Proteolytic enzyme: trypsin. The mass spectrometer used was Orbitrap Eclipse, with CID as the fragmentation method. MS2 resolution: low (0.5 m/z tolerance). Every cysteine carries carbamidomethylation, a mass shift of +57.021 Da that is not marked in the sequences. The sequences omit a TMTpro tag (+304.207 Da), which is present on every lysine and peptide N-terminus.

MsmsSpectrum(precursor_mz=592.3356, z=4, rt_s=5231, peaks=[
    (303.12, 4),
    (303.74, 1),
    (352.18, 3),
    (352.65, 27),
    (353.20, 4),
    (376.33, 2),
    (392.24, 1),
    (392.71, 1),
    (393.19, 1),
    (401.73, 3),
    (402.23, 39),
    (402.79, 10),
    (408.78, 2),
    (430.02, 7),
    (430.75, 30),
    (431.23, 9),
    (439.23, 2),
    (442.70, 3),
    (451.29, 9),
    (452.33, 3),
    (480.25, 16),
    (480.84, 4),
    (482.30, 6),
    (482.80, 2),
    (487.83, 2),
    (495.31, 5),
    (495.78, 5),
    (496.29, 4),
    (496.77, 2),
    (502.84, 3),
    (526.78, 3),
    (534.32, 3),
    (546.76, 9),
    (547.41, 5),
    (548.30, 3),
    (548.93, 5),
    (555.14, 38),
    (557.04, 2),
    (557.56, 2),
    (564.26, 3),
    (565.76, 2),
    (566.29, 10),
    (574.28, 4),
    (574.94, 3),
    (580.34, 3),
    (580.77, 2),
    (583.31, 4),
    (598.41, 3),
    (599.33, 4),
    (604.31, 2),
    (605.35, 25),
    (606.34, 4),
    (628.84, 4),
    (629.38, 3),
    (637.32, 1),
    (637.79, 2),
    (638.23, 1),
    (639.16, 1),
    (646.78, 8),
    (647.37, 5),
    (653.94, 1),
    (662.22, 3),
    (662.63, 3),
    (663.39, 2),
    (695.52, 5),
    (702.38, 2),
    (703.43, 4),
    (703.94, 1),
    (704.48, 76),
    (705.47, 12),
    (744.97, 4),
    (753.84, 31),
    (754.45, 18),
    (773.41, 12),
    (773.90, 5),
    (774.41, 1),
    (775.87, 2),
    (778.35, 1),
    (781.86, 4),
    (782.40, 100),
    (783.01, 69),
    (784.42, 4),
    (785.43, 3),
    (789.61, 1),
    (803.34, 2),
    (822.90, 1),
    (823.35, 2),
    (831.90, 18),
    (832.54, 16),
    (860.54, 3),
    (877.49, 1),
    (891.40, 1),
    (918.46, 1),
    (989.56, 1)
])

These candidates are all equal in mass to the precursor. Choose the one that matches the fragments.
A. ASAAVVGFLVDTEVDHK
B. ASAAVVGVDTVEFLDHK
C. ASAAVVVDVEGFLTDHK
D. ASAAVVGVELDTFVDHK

B fits best.

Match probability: 98%
Marked peaks: y3++ or b5++ (352.65), b6++ (402.23), b7++ (430.75), y1 (451.29), y1 isotope (452.33), b8++ (480.25), b3 (534.32), y6++ (546.76), y12+++ (555.14), b4 (605.35), b4 isotope (606.34), y3 (703.43), b5 or y9++ (704.48), y10++ (753.84), y11-H2O++ (773.41), y11++ (782.40), y12++ (831.90), b7 (860.54)